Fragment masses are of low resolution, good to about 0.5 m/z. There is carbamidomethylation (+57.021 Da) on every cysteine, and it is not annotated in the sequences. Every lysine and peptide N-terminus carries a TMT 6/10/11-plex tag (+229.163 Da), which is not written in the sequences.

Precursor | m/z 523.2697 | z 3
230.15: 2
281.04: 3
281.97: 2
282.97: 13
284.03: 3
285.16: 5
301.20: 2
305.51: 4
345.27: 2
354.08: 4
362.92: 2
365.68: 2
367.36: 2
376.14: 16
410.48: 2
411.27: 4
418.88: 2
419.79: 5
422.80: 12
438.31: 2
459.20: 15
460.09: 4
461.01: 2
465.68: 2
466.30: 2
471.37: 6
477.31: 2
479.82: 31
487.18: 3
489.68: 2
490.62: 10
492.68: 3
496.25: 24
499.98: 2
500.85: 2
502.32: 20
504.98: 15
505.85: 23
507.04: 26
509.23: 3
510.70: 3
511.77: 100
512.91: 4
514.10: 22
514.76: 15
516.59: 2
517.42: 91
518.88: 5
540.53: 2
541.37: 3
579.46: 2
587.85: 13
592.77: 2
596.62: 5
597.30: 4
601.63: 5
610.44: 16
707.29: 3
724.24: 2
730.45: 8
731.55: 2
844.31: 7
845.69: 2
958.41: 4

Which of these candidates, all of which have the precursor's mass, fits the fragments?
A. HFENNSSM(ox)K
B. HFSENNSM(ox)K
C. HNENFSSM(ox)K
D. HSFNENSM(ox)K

Answer B: HFSENNSM(ox)K. Count the b and y ions that match: 9 for A, 17 for B, 12 for C and 13 for D.

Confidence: almost certain, 99%
Interpreted peaks:
mz,ion
362.92,y4²⁺
367.36,b1
376.14,y1
419.79,y5²⁺
422.80,b5²⁺
479.82,b6²⁺
496.25,b2-H2O
517.42,parent-H2O³⁺
587.85,b8-H2O²⁺
610.44,y3
730.45,b4
731.55,b4 iso1
958.41,b6